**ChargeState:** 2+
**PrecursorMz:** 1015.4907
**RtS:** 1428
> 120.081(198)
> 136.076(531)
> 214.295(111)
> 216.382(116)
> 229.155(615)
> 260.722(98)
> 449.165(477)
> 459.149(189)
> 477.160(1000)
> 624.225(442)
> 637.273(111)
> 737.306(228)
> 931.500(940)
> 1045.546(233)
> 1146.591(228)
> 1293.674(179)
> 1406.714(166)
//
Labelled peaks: y9 = 931.50, y10 +N = 1045.55, y11 +T = 1146.59, y12 +F = 1293.67, b4 = 477.16, b5 +F = 624.23, b6 +L = 737.31, b4-H2O = 459.15, a4 = 449.17, imm. F = 120.08, imm. Y = 136.08
Likeliest peptide: (-17.03)-QDSYFLFTNPSVDLTTAK
How sure: probable
Molecular formula: C93H136N20O31 | Monoisotopic mass: 2028.9680 Da | Error: -0.6 ppm | Cleavages seen: 6 of 17 | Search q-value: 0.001 | Protein: Phosphatidylinositol-3-phosphatase SAC1 (sac1, Q55AW9) | Order not shown by the fragments: Q1-Y4, P10-K18

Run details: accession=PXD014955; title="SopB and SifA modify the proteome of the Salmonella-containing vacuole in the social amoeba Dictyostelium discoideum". Organisms in this study: Dictyostelium discoideum and Salmonella enterica subsp. enterica serovar Typhimurium str. 14028S. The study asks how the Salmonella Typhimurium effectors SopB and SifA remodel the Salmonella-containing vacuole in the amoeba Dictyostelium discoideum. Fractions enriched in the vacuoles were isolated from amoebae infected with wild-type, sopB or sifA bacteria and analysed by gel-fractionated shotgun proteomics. Experimental condition: fraction: gel slice 1. The proteins underwent trypsin digestion. Data were collected with HCD fragmentation on Q Exactive.